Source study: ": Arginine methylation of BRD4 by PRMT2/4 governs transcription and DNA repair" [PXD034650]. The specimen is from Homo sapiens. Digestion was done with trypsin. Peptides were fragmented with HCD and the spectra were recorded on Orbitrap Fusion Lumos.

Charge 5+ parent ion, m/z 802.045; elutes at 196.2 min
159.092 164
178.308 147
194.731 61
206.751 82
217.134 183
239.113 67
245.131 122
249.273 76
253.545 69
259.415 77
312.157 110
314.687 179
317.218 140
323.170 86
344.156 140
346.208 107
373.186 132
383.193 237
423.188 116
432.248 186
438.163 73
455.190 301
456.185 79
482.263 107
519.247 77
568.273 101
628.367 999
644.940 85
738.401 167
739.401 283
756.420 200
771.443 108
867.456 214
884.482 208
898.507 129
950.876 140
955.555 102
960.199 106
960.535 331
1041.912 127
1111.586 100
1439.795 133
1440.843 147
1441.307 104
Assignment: (pyro)-QTNQLQYLLRVVLKTLWKHQFAWPFQQPVDAVK - 0.90
PTMs: cyclisation to pyroglutamate on the N-terminus
Molecular formula: C191H289N49O46
Theoretical neutral mass: 4005.1781 Da
Intensity explained: 69%
Backbone bonds with an ion: 9 of 32
Taxon: Homo sapiens
Observed mass: 4005.189 Da
Assigned peaks: y3 at 317.218; y4 at 432.248; y6 at 628.367; y6^2 at 314.687; y7 at 756.420; y8 at 884.482; b4 at 455.190; b5 at 568.273; b12 at 1439.795; b23^3 at 960.199; y7-17 at 739.401; y8-17 at 867.456; y10-17 at 1111.586; b4-17 at 438.163; internal PF-28 at 217.134; internal PF at 245.131; internal PVD at 312.157; internal TNQ at 344.156; internal PFQ at 373.186; internal PVDA at 383.193; internal PVDAV at 482.263; imm(W) at 159.092; b23^3 M+1 at 960.535